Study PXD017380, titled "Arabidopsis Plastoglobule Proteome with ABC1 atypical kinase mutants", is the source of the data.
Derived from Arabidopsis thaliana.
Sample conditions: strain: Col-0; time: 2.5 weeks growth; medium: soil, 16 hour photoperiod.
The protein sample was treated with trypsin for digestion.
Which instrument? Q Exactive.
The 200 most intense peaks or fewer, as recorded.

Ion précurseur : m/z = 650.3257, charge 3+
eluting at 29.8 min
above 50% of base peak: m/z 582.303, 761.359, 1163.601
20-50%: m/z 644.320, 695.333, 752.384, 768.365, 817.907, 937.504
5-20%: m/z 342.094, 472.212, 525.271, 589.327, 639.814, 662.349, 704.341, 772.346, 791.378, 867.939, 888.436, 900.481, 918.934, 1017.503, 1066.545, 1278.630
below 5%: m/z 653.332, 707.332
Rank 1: QSVIDQDPEGKYEALEK [0.99]
Mods: none; Molecular formula: C84H133N21O32; Precursor mass error: +6.5 ppm; Backbone bonds with an ion: 8 of 16; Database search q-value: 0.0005
Peak annotations: y5 589.327, y6 +Y 752.384, y8 +GK 937.504, y9 +E 1066.545, y10 +P 1163.601, y10^2 582.303, y11 +D 1278.630, y11^2 639.814, y13^2 +DQ 761.359, y14^2 +I 817.907, y12-NH3^2 695.333, b5-H2O 525.271, b6-H2O 653.332, b7-H2O 768.365, b14-NH3^2 772.346, prec-H2O^3 644.320